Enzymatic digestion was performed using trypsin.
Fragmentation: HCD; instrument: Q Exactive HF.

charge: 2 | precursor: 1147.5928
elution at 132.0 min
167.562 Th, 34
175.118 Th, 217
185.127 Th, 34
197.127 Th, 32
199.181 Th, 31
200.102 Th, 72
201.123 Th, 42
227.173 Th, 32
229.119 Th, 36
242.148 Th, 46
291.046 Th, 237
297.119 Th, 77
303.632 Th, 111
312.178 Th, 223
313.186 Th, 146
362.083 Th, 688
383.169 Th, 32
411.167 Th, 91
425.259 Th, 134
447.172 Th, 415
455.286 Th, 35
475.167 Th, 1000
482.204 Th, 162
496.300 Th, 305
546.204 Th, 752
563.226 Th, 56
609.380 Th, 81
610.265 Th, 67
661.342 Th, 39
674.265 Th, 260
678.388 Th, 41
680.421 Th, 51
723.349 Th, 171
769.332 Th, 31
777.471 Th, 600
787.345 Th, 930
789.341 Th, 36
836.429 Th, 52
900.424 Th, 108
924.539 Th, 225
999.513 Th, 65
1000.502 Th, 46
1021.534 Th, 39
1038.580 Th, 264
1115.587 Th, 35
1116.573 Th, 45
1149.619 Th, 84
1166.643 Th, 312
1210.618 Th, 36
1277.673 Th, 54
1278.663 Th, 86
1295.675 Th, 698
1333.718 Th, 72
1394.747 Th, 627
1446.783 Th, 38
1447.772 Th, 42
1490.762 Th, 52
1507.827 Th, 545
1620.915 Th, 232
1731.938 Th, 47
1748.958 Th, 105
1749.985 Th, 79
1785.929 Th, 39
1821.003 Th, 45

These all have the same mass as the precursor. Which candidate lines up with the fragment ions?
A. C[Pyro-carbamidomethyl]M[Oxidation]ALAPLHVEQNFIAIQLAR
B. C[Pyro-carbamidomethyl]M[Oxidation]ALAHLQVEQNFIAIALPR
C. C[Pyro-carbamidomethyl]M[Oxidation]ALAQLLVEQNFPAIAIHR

Answer: C

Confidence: high, 90%
Fragment assignments: 175.118 [y1]; 185.127 [internal AL]; 199.181 [internal LL-CO]; 200.102 [internal AQ]; 201.123 [internal VE-CO]; 227.173 [internal LL]; 229.119 [internal VE]; 242.148 [internal QL]; 291.046 [b2]; 312.178 [y2]; 313.186 [internal LAQ]; 362.083 [b3]; 411.167 [b4-CH4SO]; 425.259 [y3]; 447.172 [a4]; 455.286 [internal LLVE]; 475.167 [b4]; 482.204 [b5-CH4SO]; 496.300 [y4]; 546.204 [b5]; 609.380 [y5]; 610.265 [b6-CH4SO]; 674.265 [b6]; 680.421 [y6]; 723.349 [b7-CH4SO]; 769.332 [b7-H2O]; 777.471 [y7]; 787.345 [b7]; 836.429 [b8-CH4SO]; 900.424 [b8]; 924.539 [y8]; 1038.580 [y9]; 1115.587 [precursor-CH4SO++]; 1149.619 [y10-NH3]; 1166.643 [y10]; 1277.673 [y11-H2O]; 1278.663 [y11-NH3]; 1295.675 [y11]; 1394.747 [y12]; 1507.827 [y13]; 1620.915 [y14]; 1731.938 [y15-NH3]; 1748.958 [y15]